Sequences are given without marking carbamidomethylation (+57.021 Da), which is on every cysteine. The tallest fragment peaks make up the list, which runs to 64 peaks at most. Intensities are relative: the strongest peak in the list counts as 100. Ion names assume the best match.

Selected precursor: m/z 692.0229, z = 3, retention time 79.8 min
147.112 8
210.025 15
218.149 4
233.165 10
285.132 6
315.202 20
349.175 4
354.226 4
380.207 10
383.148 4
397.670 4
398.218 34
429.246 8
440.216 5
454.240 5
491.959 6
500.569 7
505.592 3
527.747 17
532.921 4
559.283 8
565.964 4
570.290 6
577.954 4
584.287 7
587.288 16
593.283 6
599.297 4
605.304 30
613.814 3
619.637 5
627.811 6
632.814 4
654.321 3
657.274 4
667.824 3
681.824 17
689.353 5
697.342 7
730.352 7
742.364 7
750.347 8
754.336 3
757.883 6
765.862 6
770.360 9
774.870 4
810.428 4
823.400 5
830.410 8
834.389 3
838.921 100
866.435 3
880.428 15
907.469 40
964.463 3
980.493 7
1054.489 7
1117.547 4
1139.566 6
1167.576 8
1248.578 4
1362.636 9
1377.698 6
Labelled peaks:
  147.112 y1+ +K
  218.149 y2+ +A
  315.202 y3+ +P
  429.246 y4+ +N
  697.342 y6+ +HM
  349.175 y6++
  810.428 y7+ +L
  907.469 y8+ +P
  454.240 y8++
  838.921 y14++
  605.304 y15+++ +H
  654.321 y16+++ +F
  398.218 b3+ +LFH
  1054.489 b8+
  527.747 b8++
  1167.576 b9+ +I
  584.287 b9++
  632.814 b10++ +P
  1377.698 b11+ +L
  689.353 b11++
  757.883 b12++ +H
  823.400 b13++ +M
  880.428 b14++ +N
  964.463 b16++ +PA
  830.410 y14-NH3++
  380.207 b3-H2O+
  233.165 a2+
  285.132 int. FH
  383.148 int. HMN
  593.283 int. PLHMN
  657.274 int. PCREN
  770.360 int. PCRENI
Candidate peptides:
1. LFHPCRENIPLHMNPAK - confident, 99%
PTMs: only the fixed ones | Molecular formula: C92H144N28O23S2 | Mass error: +3.3 ppm | Share of listed intensity explained: 68% | Cleavages seen: 12 of 16 | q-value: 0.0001 | Precursor neutral mass: 2073.047 Da | Residues the ladder does not order: P4-N8

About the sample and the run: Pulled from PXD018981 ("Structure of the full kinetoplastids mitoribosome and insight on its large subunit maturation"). The study covers Leishmania tarentolae and Trypanosoma cruzi cruzi. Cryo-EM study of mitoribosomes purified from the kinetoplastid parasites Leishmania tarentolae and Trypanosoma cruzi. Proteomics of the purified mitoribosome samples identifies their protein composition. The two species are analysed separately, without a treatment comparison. Digestion of the proteins employed trypsin. The experiment used Q Exactive as its mass spectrometer.